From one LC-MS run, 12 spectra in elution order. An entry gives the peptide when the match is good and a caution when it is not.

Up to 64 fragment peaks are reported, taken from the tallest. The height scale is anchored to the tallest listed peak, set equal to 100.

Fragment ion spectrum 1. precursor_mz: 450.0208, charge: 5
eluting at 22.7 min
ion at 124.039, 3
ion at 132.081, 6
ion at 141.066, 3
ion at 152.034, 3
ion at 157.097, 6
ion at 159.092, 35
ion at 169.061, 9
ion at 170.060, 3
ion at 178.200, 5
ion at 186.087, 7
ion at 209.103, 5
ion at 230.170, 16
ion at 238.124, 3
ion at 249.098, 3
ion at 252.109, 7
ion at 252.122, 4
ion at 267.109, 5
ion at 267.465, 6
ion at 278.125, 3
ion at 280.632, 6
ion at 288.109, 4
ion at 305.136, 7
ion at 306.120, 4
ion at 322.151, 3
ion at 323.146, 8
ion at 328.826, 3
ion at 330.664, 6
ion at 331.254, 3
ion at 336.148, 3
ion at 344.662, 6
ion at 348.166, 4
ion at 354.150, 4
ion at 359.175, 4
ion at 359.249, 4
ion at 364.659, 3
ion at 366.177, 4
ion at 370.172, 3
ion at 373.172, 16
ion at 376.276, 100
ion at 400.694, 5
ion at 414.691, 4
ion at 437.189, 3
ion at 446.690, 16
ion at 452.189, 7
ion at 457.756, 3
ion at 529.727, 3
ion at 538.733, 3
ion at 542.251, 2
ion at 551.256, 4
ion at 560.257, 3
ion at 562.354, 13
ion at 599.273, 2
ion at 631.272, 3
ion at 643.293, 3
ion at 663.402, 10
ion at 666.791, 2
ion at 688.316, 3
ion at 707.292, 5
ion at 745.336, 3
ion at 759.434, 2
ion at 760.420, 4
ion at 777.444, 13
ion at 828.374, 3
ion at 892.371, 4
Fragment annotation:
mz,ion
159.092,imm. W
169.061,b2-NH3
186.087,b2
209.103,int. AH
230.170,tag ion
249.098,int. HE-H2O
252.109,int. HN
267.109,int. HE
305.136,b3-H2O
306.120,b3-NH3
323.146,b3
336.148,b6-NH3(2+)
344.662,b6(2+)
348.166,int. HEV-H2O
359.249,y1-NH3
364.659,b7-NH3(2+)
366.177,int. HEV
370.172,int. PSAN
373.172,b7(2+)
376.276,y1
437.189,int. NAHN
446.690,b8(2+)
452.189,b4
457.756,y5(2+)
529.727,b10-H2O(2+)
538.733,b10(2+)
551.256,b5
562.354,y2
631.272,b12(2+)
663.402,y3
666.791,b13(2+)
688.316,b6
745.336,b7
759.434,y4-H2O
760.420,y4-NH3
777.444,y4
828.374,b8-CH4SO
892.371,b8
Suggested sequence: GQHEVHGM(+15.99)PSANAHNTWK(+229.16) 0.99

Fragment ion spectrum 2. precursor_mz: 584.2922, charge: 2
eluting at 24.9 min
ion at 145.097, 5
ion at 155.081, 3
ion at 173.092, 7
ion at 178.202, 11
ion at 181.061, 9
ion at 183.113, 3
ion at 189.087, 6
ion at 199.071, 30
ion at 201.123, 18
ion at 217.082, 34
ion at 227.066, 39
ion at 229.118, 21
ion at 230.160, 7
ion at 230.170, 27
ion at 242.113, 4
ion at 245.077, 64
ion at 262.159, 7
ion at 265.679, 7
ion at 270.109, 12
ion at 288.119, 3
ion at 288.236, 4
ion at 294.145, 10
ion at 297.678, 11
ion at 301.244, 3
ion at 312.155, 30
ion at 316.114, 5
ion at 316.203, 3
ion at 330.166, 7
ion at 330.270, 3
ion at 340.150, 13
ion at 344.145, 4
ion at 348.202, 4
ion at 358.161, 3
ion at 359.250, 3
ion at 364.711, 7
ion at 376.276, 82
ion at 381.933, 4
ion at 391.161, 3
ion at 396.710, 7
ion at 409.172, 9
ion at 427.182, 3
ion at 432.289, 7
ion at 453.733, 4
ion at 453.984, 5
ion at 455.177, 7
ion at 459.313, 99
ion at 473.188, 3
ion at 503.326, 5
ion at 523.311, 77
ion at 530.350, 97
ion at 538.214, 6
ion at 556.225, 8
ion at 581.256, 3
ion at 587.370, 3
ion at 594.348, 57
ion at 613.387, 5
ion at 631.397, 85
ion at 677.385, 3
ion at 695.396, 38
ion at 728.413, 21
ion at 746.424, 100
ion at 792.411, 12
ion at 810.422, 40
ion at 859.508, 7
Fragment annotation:
mz,ion
145.097,int. TA-CO
155.081,int. TA-H2O
173.092,int. TA
201.123,int. DI-CO
217.082,a2
227.066,b2-H2O
229.118,int. DI
230.170,tag ion
245.077,b2
270.109,int. DTA-H2O
288.119,int. DTA
316.203,y4-CH4SO(2+)
330.166,a3
340.150,b3-H2O
344.145,int. DID
348.202,y4(2+)
358.161,b3
359.250,y1-NH3
376.276,y1
396.710,y5-H2O(2+)
455.177,b4-H2O
459.313,y2-CH4SO
473.188,b4
523.311,y2
530.350,y3-CH4SO
556.225,b5-H2O
594.348,y3
631.397,y4-CH4SO
677.385,y4-H2O
695.396,y4
746.424,y5-CH4SO
792.411,y5-H2O
810.422,y5
859.508,y6-CH4SO
Suggested sequence: EDIDTAM(+15.99)K(+229.16) 0.99

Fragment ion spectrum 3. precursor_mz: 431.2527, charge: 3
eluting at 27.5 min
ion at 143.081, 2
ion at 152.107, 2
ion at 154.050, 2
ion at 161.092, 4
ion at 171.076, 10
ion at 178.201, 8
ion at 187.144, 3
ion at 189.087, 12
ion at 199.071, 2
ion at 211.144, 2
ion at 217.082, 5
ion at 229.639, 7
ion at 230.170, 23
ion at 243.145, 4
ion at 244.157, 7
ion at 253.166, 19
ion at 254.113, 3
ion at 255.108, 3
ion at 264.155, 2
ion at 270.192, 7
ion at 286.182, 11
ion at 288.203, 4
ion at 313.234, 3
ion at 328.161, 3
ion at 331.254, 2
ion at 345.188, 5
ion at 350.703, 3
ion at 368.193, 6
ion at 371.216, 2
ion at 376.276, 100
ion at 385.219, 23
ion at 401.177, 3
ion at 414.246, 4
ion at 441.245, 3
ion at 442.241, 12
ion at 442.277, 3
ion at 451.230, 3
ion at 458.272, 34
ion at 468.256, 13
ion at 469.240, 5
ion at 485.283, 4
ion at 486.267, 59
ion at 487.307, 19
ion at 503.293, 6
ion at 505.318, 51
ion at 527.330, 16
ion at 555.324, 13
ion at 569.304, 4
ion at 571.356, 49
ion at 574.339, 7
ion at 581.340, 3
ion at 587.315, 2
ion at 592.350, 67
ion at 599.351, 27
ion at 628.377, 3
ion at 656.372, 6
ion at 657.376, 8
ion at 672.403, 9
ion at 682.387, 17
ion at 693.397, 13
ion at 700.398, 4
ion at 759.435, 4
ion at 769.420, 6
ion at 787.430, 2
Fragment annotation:
mz,ion
161.092,int. TS-CO
171.076,int. TS-H2O
189.087,int. TS
199.071,int. DT-H2O
217.082,int. DT
230.170,tag ion
244.157,y2-H2O(2+)
253.166,y2(2+)
270.192,b2
350.703,b6(2+)
368.193,b3-NH3
376.276,y1
385.219,b3
458.272,a4
468.256,b4-H2O
469.240,b4-NH3
486.267,b4
487.307,y2-H2O
505.318,y2
571.356,a5
574.339,y3-H2O
581.340,b5-H2O
592.350,y3
599.351,b5
672.403,a6
682.387,b6-H2O
693.397,y4
700.398,b6
759.435,a7
769.420,b7-H2O
787.430,b7
Suggested sequence: LRDTLTSEK(+229.16) 0.99

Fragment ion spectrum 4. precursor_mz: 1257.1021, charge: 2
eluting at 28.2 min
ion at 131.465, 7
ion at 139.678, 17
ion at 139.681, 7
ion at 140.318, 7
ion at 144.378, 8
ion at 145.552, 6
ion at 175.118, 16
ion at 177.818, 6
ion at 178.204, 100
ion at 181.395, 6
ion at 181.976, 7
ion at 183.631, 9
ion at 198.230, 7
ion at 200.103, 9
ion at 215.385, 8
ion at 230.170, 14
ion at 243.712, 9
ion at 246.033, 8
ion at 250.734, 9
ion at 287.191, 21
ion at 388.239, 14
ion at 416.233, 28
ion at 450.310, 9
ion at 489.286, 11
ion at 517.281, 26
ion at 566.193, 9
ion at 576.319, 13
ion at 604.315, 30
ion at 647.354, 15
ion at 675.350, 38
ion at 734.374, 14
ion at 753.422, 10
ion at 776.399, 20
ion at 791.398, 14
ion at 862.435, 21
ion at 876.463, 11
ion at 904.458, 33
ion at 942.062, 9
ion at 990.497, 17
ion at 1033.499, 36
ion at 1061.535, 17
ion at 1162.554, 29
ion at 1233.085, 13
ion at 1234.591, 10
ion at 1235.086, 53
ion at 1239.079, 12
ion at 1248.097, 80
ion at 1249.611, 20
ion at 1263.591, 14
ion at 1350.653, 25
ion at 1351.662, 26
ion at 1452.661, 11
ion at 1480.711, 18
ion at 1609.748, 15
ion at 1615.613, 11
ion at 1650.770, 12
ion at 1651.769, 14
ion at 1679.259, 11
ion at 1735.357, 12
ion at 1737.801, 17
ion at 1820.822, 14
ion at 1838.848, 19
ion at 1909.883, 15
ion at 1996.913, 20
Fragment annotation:
mz,ion
175.118,y1
200.103,int. AQ
230.170,tag ion
287.191,b1
388.239,a2
416.233,b2
489.286,a3
517.281,b3
576.319,a4
604.315,b4
647.354,a5
675.350,b5
734.374,y7
776.399,b6
791.398,y8
862.435,y9
876.463,a7
904.458,b7
990.497,y10
1033.499,b8
1061.535,y11
1162.554,b9
1248.097,precursor-NH3(2+)
1249.611,y13
1263.591,b10
1350.653,y14
1351.662,y14 13C
1650.770,b14
1651.769,b14 13C
1820.822,y18-NH3
Suggested sequence: (+229.16)-GETSATQEETSTAQAGTSTAQAR at M+1 0.99

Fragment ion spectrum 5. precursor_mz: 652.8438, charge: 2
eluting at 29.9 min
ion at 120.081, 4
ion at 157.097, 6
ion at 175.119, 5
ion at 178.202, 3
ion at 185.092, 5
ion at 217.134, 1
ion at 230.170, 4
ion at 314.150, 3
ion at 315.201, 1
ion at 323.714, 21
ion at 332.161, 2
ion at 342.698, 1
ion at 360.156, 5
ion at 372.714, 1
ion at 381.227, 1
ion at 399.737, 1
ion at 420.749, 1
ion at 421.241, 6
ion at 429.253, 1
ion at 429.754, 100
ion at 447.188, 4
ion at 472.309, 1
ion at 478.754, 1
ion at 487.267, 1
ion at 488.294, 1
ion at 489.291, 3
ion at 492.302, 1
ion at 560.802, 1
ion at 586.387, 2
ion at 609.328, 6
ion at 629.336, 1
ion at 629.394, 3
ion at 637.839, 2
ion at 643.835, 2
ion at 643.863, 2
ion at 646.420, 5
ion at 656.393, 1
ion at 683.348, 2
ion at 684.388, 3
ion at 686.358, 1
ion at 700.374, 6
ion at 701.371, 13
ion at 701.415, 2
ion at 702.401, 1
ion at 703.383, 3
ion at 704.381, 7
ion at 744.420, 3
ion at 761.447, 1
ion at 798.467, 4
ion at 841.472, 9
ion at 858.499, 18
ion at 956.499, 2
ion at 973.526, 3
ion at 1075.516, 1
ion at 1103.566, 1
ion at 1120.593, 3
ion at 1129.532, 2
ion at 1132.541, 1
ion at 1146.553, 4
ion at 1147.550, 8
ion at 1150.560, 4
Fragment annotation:
mz,ion
120.081,imm. F
157.097,a2
175.119,y1
185.092,b2
230.170,tag ion
314.150,b3-H2O
332.161,b3
360.156,int. PFD
372.714,y4-NH3(2+)
381.227,y4(2+)
420.749,y5-H2O(2+)
421.241,y5-NH3(2+)
429.754,y5(2+)
447.188,b4
472.309,int. NK(+229.16)
478.754,y6-NH3(2+)
487.267,y6(2+)
560.802,y7(2+)
609.328,y8(2+)
629.394,y3-NH3
643.835,precursor-H2O(2+)
646.420,y3
684.388,int. PDNK(+229.16)
744.420,y4-NH3
761.447,y4
841.472,y5-NH3
858.499,y5
956.499,y6-NH3
973.526,y6
1103.566,y7-NH3
1120.593,y7
Suggested sequence: SPFDPDNK(+229.16)R 0.99

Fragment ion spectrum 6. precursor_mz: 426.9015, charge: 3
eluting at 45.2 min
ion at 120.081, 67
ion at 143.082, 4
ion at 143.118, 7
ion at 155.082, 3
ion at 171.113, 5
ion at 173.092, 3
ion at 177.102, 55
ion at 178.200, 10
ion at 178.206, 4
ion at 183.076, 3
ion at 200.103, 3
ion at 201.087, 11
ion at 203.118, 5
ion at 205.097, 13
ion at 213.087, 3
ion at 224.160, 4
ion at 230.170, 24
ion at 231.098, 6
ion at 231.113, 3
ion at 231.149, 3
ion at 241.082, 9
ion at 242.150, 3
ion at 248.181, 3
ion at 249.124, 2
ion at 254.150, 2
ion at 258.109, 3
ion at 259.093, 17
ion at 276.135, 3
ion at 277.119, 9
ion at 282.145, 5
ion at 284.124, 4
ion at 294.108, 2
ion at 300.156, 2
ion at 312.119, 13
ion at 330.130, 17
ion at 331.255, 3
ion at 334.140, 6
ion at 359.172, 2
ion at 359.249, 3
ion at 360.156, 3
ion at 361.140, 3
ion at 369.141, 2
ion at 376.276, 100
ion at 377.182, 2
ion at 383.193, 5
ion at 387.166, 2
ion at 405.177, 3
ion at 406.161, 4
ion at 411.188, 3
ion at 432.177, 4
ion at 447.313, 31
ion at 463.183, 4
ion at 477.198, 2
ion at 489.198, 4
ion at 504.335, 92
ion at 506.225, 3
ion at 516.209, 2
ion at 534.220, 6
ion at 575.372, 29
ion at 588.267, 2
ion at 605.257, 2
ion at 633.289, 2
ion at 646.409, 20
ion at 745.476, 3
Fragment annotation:
mz,ion
120.081,imm. F
143.082,int. AA
143.118,int. AV-CO
171.113,int. AV
173.092,int. EA-CO
177.102,a2
183.076,int. EA-H2O
200.103,int. AAG
201.087,int. EA
205.097,b2
224.160,y2(2+)
230.170,tag ion
231.098,int. EE-CO
241.082,int. EE-H2O
242.150,int. AVA
249.124,int. FE-CO
259.093,int. EE
277.119,int. FE
282.145,int. EAV-H2O
300.156,int. EAV
312.119,int. EEA-H2O
330.130,int. EEA
334.140,b3
359.249,y1-NH3
376.276,y1
406.161,int. FEE
447.313,y2
463.183,b4
477.198,int. FEEA
504.335,y3
506.225,a5
516.209,b5-H2O
534.220,b5
575.372,y4
633.289,b6
646.409,y5
745.476,y6
Suggested sequence: GFEEAVAAGAK(+229.16) 0.99

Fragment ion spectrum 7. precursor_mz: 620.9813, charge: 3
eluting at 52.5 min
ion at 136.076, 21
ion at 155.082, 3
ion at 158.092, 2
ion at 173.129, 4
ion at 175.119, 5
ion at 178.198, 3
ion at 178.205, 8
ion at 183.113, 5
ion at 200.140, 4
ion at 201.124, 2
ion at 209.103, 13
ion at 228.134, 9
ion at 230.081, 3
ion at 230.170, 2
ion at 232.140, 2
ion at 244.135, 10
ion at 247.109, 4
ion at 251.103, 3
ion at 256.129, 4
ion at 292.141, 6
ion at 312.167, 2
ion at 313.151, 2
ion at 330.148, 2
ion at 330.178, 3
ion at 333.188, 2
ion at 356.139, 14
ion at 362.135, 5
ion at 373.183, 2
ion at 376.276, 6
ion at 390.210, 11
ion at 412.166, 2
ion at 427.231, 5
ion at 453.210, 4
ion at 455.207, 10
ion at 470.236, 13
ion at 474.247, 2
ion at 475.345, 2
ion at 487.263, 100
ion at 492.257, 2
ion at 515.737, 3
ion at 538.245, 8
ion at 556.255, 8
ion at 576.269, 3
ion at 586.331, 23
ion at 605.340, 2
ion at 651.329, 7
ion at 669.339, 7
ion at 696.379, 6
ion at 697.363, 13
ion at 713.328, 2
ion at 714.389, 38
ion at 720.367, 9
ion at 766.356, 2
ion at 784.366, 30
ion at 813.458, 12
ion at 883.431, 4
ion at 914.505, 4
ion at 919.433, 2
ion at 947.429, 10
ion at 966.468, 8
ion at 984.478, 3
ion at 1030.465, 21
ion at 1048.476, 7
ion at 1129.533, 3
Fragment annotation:
mz,ion
136.076,imm. Y
155.082,int. PG
158.092,y1-NH3
173.129,int. VT-CO
175.119,y1
183.113,int. VT-H2O
200.140,int. VQ-CO
201.124,int. VT
209.103,b2
228.134,int. VQ
232.140,y2
244.135,y5(2+)
256.129,int. PGT
292.141,b3-CH4SO
313.151,int. PGTG
333.188,y3
356.139,b3
373.183,y4-NH3
390.210,y4
455.207,b4
470.236,y5-NH3
487.263,y5
492.257,b5-CH4SO
515.737,b9-H2O(2+)
538.245,b5-H2O
556.255,b5
586.331,y6
605.340,b6-CH4SO
651.329,b6-H2O
669.339,b6
696.379,y7-H2O
697.363,y7-NH3
714.389,y7
720.367,b7-CH4SO
766.356,b7-H2O
784.366,b7
813.458,y8
883.431,b8-CH4SO
914.505,y9
919.433,a8
947.429,b8
984.478,b9-CH4SO
1030.465,b9-H2O
1048.476,b9
1129.533,b10-H2O
Suggested sequence: AHM(+15.99)VTLDYTVQVPGTGR 0.99

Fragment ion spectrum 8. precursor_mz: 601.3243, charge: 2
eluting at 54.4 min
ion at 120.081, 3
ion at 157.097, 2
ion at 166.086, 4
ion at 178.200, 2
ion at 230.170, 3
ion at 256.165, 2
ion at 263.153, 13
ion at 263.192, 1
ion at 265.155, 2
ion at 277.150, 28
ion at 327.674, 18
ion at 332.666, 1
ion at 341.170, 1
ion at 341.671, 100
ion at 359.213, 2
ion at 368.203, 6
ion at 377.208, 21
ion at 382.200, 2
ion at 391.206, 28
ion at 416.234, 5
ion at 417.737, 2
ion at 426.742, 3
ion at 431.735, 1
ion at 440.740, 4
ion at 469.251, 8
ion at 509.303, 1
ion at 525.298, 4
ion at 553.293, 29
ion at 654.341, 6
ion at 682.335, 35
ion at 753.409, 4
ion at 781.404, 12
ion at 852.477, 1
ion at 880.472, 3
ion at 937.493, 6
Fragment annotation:
mz,ion
120.081,imm. F
157.097,int. VG
166.086,y1
230.170,tag ion
256.165,int. VVG
265.155,y2
332.666,b4-H2O(2+)
341.671,b4(2+)
359.213,b1
382.200,b5-H2O(2+)
391.206,b5(2+)
416.234,b2
431.735,b6-H2O(2+)
440.740,b6(2+)
469.251,b7(2+)
525.298,a3
553.293,b3
654.341,a4
682.335,b4
753.409,a5
781.404,b5
852.477,a6
880.472,b6
937.493,b7
Suggested sequence: (+229.16)-EGHEVVGVF 0.99

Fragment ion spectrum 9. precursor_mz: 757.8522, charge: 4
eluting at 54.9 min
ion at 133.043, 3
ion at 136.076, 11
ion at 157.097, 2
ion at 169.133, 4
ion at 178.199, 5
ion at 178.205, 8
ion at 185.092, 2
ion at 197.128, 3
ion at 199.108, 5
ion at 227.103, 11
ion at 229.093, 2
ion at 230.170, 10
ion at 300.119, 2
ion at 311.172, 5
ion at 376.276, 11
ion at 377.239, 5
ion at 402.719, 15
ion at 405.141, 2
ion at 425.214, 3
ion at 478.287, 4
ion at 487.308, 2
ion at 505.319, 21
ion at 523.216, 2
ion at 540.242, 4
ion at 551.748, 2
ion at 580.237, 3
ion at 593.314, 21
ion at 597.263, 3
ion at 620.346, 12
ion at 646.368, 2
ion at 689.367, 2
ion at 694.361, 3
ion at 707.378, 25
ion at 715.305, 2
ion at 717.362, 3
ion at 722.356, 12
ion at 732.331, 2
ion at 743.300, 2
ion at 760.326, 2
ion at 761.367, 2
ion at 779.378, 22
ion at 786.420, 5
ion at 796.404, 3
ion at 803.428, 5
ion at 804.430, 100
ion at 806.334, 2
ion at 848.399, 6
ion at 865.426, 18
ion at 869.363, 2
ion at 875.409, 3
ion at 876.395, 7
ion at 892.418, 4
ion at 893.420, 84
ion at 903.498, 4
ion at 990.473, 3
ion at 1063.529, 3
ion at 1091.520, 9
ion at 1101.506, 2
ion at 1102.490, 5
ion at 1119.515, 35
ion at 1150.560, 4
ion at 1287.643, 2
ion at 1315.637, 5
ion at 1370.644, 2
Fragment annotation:
mz,ion
133.043,imm. C(cam)
136.076,imm. Y
157.097,int. PS-CO
169.133,int. PV-CO
185.092,int. PS
197.128,int. PV
199.108,int. PE-CO
227.103,int. PE
229.093,int. NN
230.170,tag ion
300.119,int. PSD
311.172,int. PVN
376.276,y1
377.239,b1
402.719,y5(2+)
425.214,int. PVNN
478.287,b2
487.308,y2-H2O
505.319,y2
540.242,int. PVNNN(+0.98)
593.314,b3
597.263,int. PVNNN(+0.98)G
620.346,y3
689.367,y4-H2O
694.361,a4
707.378,y4
722.356,b4
761.367,b5-H2O
779.378,b5
786.420,y5-H2O
804.430,y5
865.426,a6
875.409,b6-H2O
876.395,b6-NH3
893.420,b6
903.498,y6
990.473,b7
1063.529,y7
1091.520,a8
1101.506,b8-H2O
1102.490,b8-NH3
1119.515,b8
1150.560,y8
1287.643,a10
1315.637,b10
1370.644,y10
Suggested sequence: (+229.16)-FTDEGNPEPVNNN(+0.98)GYSC(+57.02)VPSDEK(+229.16) 0.70 / (+229.16)-FTDEGNPEPVNN(+0.98)NGYSC(+57.02)VPSDEK(+229.16) 0.10 / (+229.16)-FTDEGNPEPVN(+0.98)NNGYSC(+57.02)VPSDEK(+229.16) 0.10

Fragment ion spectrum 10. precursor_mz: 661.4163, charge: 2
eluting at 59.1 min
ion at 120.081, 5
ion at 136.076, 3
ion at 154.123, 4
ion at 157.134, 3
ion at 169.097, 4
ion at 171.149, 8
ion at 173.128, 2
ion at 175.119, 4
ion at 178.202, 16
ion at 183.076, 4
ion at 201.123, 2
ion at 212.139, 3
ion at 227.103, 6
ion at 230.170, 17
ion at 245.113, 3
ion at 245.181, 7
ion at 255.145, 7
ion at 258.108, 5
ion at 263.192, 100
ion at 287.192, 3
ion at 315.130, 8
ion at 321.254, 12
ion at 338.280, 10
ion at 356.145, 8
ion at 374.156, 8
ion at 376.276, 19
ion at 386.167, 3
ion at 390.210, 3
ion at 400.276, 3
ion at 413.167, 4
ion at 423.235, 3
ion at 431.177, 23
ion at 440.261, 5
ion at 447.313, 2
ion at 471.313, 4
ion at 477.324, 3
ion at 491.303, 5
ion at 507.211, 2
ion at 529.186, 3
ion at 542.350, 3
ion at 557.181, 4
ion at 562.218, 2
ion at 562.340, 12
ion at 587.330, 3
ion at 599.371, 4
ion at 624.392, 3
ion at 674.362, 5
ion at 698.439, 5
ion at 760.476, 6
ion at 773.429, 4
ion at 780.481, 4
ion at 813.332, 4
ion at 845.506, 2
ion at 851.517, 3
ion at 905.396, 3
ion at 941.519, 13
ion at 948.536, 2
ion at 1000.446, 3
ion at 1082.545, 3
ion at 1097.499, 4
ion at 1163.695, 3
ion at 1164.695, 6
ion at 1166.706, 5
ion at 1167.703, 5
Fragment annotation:
mz,ion
120.081,imm. F
230.170,tag ion
287.192,b1
376.276,y1
400.276,b2
471.313,b3
477.324,y2
542.350,b4
599.371,b5
624.392,y3
698.439,b6
780.481,y5
845.506,b7
851.517,y6
Suggested sequence: (+229.16)-GLAAGVFTK(+229.16) 0.90

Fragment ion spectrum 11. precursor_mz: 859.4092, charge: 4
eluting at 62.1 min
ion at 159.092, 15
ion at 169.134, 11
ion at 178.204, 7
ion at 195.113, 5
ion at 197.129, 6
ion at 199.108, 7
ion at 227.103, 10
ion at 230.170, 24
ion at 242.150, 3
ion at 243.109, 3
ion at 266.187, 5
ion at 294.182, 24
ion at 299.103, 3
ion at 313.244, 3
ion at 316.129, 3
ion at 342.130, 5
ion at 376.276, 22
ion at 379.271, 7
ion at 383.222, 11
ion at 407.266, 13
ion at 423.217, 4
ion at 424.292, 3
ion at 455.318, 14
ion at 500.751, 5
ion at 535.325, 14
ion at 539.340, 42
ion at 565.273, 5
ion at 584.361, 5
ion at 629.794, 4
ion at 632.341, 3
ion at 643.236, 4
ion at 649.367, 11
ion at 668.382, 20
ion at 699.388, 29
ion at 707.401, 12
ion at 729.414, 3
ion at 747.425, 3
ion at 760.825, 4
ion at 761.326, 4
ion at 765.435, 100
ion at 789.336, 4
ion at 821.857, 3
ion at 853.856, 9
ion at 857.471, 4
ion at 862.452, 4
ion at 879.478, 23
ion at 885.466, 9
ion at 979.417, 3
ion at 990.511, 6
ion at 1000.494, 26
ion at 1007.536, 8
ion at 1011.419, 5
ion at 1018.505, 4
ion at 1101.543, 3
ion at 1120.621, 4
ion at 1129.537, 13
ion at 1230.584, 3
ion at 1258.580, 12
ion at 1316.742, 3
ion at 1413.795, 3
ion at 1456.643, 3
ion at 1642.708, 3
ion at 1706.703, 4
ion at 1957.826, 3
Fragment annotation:
mz,ion
159.092,imm. W
169.134,int. PV-CO
195.113,int. PP
197.129,int. PV
199.108,int. PE-CO
227.103,int. PE
230.170,tag ion
242.150,int. IQ
243.109,int. QN
294.182,int. PPV
316.129,int. EW
342.130,int. PED
376.276,y1
383.222,y4(2+)
407.266,int. PPVI
455.318,b2
500.751,b6(2+)
535.325,int. PPVIQ
539.340,y2
565.273,b7(2+)
584.361,b3
629.794,b8(2+)
643.236,int. PEDWD
649.367,int. PPVIQN
668.382,y3
699.388,b4
707.401,y10(2+)
747.425,y4-H2O
760.825,b10(2+)
761.326,b10(2+) 13C
765.435,y4
789.336,b11(2+)
853.856,b12(2+)
857.471,a5
862.452,y5-NH3
879.478,y5
885.466,b5
990.511,y6-NH3
1000.494,b6
1007.536,y6
1011.419,b14(2+)
1101.543,a7
1120.621,y7
1129.537,b7
1230.584,a8
1258.580,b8
1316.742,y9
1413.795,y10
1456.643,b10-CH4SO
1642.708,b12-CH4SO
1706.703,b12
1957.826,b14-CH4SO
Suggested sequence: K(+229.16)PEDWDEEM(+15.99)DGEWEPPVIQNPEYK(+229.16) 0.95

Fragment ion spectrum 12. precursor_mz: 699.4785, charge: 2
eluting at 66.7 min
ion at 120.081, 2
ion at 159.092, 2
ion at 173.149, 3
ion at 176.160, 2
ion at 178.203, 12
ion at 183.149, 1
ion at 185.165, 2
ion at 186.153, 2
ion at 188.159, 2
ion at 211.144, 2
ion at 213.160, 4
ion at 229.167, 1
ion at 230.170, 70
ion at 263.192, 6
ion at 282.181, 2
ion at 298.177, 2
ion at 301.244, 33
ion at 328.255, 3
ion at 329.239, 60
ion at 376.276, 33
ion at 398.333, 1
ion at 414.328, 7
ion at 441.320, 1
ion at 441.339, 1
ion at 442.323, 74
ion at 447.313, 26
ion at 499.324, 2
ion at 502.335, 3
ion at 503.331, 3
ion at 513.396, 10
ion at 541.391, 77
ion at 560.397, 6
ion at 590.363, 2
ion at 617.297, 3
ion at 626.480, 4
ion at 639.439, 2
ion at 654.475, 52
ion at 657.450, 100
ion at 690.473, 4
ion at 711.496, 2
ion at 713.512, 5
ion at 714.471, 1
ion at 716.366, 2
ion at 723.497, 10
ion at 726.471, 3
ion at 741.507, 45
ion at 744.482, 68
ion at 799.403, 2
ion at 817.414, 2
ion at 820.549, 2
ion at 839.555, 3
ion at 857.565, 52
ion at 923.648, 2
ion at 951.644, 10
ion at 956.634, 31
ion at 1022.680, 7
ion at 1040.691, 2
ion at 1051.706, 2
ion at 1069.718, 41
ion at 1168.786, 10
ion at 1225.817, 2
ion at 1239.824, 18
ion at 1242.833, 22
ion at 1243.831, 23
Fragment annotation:
mz,ion
183.149,int. PL-CO
185.165,int. LV-CO
211.144,int. PL
213.160,int. LV
230.170,tag ion
282.181,int. PLA
298.177,int. LSP
301.244,a1
329.239,b1
376.276,y1
414.328,a2
442.323,b2
447.313,y2
513.396,a3
541.391,b3
560.397,y3
626.480,a4
639.439,y4-H2O
654.475,b4
657.450,y4
690.473,precursor-H2O(2+)
713.512,a5
723.497,b5-H2O
726.471,y5-H2O
741.507,b5
744.482,y5
820.549,b6-H2O
839.555,y6-H2O
857.565,y6
923.648,a7
951.644,b7
956.634,y7
1022.680,b8
1051.706,y8-H2O
1069.718,y8
Suggested sequence: (+229.16)-VLVLSPLAK(+229.16) 0.99

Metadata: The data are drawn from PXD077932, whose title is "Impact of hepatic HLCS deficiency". Sample species: Mus musculus. The sample: run type: fraction series; material: liver; genotype: Hlcs floxed; time: 24 h fasted; tmt mix: eGFP-injected control and iCre-injected Hlcs liver knockout; fraction: 23. enzyme=trypsin. Fragmentation was carried out by HCD, with Orbitrap Fusion Lumos as the instrument.